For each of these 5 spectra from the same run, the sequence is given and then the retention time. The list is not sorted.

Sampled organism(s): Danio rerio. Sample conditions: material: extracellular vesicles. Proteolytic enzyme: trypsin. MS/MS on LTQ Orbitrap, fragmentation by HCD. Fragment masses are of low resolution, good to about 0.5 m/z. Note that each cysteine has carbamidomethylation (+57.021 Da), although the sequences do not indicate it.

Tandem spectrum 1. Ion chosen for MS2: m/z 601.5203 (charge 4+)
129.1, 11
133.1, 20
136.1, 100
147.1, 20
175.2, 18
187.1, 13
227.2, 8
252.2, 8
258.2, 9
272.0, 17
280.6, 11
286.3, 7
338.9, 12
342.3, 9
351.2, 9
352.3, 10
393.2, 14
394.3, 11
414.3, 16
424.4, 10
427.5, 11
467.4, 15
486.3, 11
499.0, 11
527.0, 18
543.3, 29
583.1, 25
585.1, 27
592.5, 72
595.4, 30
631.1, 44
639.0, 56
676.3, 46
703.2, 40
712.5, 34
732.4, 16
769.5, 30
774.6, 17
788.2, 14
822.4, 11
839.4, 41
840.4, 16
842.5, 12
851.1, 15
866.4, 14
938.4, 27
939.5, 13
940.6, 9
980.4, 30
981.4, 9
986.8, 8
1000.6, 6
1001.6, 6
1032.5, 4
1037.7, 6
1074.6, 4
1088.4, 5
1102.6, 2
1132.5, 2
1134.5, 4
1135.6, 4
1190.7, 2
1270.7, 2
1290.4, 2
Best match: REQECYNYAGGHVYPGEAFR
Match probability: 0.99
Explained peaks:
m/z 129.1: a1
m/z 136.1: immonium Y
m/z 175.2: y1
m/z 258.2: a2
m/z 272.0: b4 2+
m/z 286.3: b2
m/z 338.9: y6 2+
m/z 352.3: b5 2+
m/z 393.2: y3
m/z 414.3: b3
m/z 543.3: b4
m/z 595.4: y11 2+
m/z 631.1: y12 2+
m/z 676.3: y6
m/z 703.2: b5
m/z 712.5: y13 2+
m/z 769.5: y14 2+
m/z 822.4: y7-NH3
m/z 839.4: y7
m/z 840.4: y7 iso1
m/z 851.1: y15 2+
m/z 866.4: b6
m/z 938.4: y8
m/z 939.5: y8 iso1
m/z 980.4: b7
m/z 981.4: b7 iso1
m/z 1032.5: b18-H2O 2+
m/z 1132.5: y10
Recorded at 55.1 min

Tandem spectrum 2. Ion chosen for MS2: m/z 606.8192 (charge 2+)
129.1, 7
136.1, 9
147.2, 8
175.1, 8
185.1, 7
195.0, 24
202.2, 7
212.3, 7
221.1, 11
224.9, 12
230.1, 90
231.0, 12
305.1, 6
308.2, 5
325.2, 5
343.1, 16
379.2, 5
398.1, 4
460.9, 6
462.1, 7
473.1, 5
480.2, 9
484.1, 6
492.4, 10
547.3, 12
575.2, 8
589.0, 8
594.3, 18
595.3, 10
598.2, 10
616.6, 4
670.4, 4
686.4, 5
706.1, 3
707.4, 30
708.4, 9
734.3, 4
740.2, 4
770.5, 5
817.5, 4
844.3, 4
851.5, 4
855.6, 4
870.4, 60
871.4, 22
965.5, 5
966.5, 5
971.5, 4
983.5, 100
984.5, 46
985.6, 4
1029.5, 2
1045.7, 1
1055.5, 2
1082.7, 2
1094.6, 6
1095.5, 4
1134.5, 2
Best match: TQLYINTTMK
Match probability: 0.99
Explained peaks:
m/z 129.1: y1-H2O
m/z 136.1: immonium Y
m/z 147.2: y1
m/z 202.2: a2
m/z 230.1: b2
m/z 325.2: b3-H2O
m/z 343.1: b3
m/z 379.2: y3
m/z 462.1: y4-H2O
m/z 480.2: y4
m/z 492.4: y8 2+
m/z 547.3: y9-H2O 2+
m/z 594.3: y5
m/z 595.3: y5 iso1
m/z 707.4: y6
m/z 708.4: y6 iso1
m/z 817.5: b7-NH3
m/z 870.4: y7
m/z 871.4: y7 iso1
m/z 965.5: y8-H2O
m/z 983.5: y8
m/z 984.5: y8 iso1
m/z 1094.6: y9-NH3
m/z 1095.5: y9-NH3 iso1
Recorded at 57.3 min

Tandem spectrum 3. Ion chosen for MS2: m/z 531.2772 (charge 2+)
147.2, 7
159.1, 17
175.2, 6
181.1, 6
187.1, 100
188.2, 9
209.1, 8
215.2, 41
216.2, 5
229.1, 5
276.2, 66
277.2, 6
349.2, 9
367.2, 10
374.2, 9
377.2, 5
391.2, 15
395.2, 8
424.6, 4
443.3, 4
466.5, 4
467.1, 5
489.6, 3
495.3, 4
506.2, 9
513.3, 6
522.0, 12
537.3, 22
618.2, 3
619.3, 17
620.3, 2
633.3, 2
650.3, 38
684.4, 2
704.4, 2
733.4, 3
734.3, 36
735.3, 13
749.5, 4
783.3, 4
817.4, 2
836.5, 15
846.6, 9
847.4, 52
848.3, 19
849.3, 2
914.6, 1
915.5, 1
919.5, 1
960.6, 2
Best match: KSQVVEDEK
Match probability: 0.95
Explained peaks:
m/z 147.2: y1
m/z 216.2: b2
m/z 276.2: y2
m/z 374.2: y3-NH3
m/z 391.2: y3
m/z 443.3: b4
m/z 619.3: y5
m/z 620.3: y5 iso1
m/z 846.6: y7
Recorded at 64.5 min

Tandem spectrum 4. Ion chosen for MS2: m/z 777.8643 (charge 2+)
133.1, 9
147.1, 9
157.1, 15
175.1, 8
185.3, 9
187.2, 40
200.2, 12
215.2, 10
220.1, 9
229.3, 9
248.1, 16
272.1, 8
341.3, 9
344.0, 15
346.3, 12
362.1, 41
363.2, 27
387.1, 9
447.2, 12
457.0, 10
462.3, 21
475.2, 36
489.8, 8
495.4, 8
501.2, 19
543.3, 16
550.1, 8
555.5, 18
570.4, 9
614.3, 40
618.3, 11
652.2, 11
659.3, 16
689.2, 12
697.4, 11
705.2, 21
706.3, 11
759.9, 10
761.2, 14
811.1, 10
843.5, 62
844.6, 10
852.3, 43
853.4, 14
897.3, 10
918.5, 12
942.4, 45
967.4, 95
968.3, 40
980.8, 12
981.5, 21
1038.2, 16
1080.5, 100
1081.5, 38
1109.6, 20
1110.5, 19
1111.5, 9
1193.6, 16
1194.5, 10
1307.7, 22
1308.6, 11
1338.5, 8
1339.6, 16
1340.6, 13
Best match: CSNLLDFNEVSTR
Match probability: 0.99
Explained peaks:
m/z 133.1: a1
m/z 157.1: y1-H2O
m/z 175.1: y1
m/z 220.1: a2
m/z 248.1: b2
m/z 346.3: y3-NH3
m/z 362.1: b3
m/z 363.2: y3
m/z 447.2: a4
m/z 462.3: y4
m/z 475.2: b4
m/z 570.4: b5-H2O
m/z 852.3: y7
m/z 853.4: y7 iso1
m/z 967.4: y8
m/z 968.3: y8 iso1
m/z 1080.5: y9
m/z 1081.5: y9 iso1
m/z 1193.6: y10
m/z 1194.5: y10 iso1
m/z 1307.7: y11
m/z 1308.6: y11 iso1
Recorded at 79.4 min

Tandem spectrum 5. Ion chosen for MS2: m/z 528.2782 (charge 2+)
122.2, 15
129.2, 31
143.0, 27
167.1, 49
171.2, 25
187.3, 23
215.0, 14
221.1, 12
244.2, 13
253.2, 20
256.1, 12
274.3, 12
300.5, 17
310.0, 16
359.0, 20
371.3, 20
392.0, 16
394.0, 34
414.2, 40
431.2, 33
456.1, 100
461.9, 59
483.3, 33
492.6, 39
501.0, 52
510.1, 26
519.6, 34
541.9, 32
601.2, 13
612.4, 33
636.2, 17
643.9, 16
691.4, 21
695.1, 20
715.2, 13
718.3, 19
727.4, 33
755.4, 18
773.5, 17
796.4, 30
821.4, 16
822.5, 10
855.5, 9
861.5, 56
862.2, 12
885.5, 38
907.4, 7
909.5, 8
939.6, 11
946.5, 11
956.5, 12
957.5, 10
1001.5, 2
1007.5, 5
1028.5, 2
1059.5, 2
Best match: VATGDGVPSPR
Match probability: 0.99
Explained peaks:
m/z 143.0: a2
m/z 171.2: b2
m/z 244.2: a3
m/z 359.0: y3
m/z 456.1: y4
m/z 501.0: b6
m/z 519.6: p-H2O 2+
m/z 612.4: y6
m/z 727.4: y7
m/z 885.5: y9
m/z 956.5: y10
Recorded at 26.7 min